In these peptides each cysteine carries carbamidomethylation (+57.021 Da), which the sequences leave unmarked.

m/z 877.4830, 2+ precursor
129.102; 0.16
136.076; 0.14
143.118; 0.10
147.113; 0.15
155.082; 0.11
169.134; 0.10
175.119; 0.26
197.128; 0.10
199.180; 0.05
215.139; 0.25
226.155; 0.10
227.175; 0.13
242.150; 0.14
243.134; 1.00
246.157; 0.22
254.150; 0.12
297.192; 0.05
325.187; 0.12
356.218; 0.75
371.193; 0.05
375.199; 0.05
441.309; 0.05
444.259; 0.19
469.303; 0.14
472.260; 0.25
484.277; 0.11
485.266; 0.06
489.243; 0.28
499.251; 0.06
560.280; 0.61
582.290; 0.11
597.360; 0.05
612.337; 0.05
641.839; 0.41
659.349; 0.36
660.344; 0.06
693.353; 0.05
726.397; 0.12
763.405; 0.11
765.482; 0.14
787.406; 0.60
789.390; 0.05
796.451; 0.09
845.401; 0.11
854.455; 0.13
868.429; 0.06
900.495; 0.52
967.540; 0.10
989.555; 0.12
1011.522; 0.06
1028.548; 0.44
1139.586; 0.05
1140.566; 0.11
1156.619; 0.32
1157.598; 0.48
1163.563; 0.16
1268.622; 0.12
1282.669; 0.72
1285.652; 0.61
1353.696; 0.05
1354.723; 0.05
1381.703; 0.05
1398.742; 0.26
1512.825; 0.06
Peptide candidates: {"LEILQQ[+0.9840]QLQVANEAR": "99%"}
Formula: C75H128N22O26 | Error: +8.2 ppm | Explained intensity: 65% | From protein: Nuclear mitotic apparatus protein 1 (NUMA1, Q14980) | Protein positions: 617-631 | Measured neutral mass: 1752.951 Da
What each peak is: b2 243.13, b3 356.22, y5 560.28, y11 1285.65, y7 787.41, y8 900.50, y10 1157.60, y9 1028.55, y6 659.35, y4 489.24, y12 1398.74, y1 175.12, a2 215.14, y2 246.16, b4 469.30, int. LQ 242.15, b7 854.46, int. IL 227.18, b6 726.40, y11-NH3 1268.62, y10-NH3 1140.57, int. EILQ 484.28, b8 967.54, int. LQQ[+0.9840]Q 499.25, y9-NH3 1011.52, y3 375.20, y12-NH3 1381.70, int. IL-CO 199.18, y10-H2O 1139.59, b5 597.36, int. LQQ[+0.9840] 371.19, a4 441.31

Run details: Sampled organism(s): Homo sapiens. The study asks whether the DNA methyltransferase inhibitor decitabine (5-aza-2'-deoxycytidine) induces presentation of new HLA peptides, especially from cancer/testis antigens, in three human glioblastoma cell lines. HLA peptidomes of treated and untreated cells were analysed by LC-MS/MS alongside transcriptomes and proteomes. The sample: material: glioblastoma cell line cells. The experiment used HCD for fragmentation.